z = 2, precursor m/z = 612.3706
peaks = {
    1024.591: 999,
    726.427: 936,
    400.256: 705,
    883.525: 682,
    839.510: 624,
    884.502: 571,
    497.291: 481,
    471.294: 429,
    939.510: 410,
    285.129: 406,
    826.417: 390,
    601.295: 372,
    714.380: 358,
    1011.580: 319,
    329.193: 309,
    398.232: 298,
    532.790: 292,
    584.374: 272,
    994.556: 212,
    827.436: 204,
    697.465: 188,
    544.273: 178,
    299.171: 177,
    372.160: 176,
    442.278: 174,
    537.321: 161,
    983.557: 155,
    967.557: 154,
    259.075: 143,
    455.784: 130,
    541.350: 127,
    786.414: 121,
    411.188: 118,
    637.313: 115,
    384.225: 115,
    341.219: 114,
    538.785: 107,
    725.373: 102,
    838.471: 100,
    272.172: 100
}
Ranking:
  VLQGELLAPGVK (confidence 99%)
Modifications: none
Chemical formula: C56H98N14O16
Theoretical neutral mass: 1222.7285 Da
Error: -1.5 ppm
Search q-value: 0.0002
Observed mass: 1222.727 Da
Residues the ladder does not order: V1-L2, G4-E5, P9-K12
Annotated peaks:
299.171: int LQG
341.219: b3
400.256: y4
471.294: y5
497.291: y10-H2O++
584.374: y6
697.465: y7
883.525: y9
994.556: y10-NH3
1011.580: y10
Probably co-isolated: VVGQLGQVLGPR (2+), giving y2 272.172, y3 329.193, b4 384.225, y4 442.278, y5 541.350, y7 726.427, y8 839.510, y10 1024.591

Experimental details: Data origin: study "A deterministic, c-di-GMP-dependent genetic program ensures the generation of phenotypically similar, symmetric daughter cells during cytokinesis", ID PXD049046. Species: Myxococcus xanthus. Conditions of this sample: material: cells; treatment: biotin 100 µM and cephalexin 35 µg/ml; time: 4 h; medium: 1% CTT liquid medium; extract: streptavidin enrichment of biotinylated proteins, on-bead tryptic digest. The proteins were cleaved with trypsin. The mass spectrometer used was Orbitrap Exploris 480, with HCD as the fragmentation method.